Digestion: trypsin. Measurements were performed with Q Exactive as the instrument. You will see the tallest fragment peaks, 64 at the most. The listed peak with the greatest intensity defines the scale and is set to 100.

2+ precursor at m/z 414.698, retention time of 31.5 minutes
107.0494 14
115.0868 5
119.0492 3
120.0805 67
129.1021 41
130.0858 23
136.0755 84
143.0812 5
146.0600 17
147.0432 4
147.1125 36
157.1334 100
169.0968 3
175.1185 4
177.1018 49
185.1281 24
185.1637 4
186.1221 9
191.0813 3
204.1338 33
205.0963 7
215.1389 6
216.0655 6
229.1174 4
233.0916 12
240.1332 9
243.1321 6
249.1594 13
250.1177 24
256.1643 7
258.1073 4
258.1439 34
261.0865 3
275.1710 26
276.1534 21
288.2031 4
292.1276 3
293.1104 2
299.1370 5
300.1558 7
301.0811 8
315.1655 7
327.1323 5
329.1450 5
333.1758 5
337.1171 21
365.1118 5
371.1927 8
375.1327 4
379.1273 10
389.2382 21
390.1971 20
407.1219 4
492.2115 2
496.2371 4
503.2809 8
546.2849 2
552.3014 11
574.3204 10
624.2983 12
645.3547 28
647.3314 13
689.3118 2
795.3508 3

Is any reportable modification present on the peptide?
Negative.

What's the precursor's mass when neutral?
The value is 827.381 Da, the product of (m/z − 1.00728) and 2.

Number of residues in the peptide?
Residue count: 8.

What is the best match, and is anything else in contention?
GFGAYEGK (confidence 99%)

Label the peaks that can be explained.
147.1125 = y1; 204.1338 = y2; 333.1758 = y3; 496.2371 = y4; 624.2983 = y6; 205.0963 = b2; 129.1021 = y1-H2O; 130.0858 = y1-NH3; 186.1221 = y2-H2O; 315.1655 = y3-H2O; 177.1018 = a2; 292.1276 = internal GAY; 120.0805 = immonium F; 136.0755 = immonium Y
Likely co-fragmented peptide: AIAAIDAGK (2+, m/z 415.24): 185.1281 = b2; 256.1643 = b3; 275.1710 = y3; 390.1971 = y4; 503.2809 = y5; 574.3204 = y6; 645.3547 = y7